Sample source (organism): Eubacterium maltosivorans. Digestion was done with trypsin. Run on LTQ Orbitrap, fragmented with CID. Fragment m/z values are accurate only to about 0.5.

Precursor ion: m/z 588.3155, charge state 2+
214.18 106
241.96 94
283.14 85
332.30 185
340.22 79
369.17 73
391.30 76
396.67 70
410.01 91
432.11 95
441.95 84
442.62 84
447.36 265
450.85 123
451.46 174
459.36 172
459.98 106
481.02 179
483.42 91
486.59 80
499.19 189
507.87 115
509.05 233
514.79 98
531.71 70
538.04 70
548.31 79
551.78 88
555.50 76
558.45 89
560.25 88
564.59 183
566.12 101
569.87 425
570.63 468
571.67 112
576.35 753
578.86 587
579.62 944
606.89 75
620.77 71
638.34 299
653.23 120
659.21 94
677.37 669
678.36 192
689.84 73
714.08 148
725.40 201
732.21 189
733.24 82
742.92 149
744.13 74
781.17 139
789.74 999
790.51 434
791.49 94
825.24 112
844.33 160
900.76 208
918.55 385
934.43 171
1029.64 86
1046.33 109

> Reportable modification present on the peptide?
No, none.

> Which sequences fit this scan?
TGVQITEDGKK (99%)

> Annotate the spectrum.
332.30 is y3 | 369.17 is b4-NH3 | 447.36 is y4 | 459.98 is y8^2+ | 499.19 is b5 | 538.04 is y10^2+ | 576.35 is y5 | 579.62 is precursor-H2O^2+ | 677.37 is y6 | 678.36 is y6 13C | 790.51 is y7 | 791.49 is y7 13C | 844.33 is b8 | 918.55 is y8 | 1029.64 is b10

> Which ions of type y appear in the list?
y3, y4, y5, y6, y7, y8 and y10.

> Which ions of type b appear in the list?
b5, b8 and b10.

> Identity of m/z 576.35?
Assignment for m/z 576.35: y5, i.e. the last 5 residues (EDGKK), charge 1+.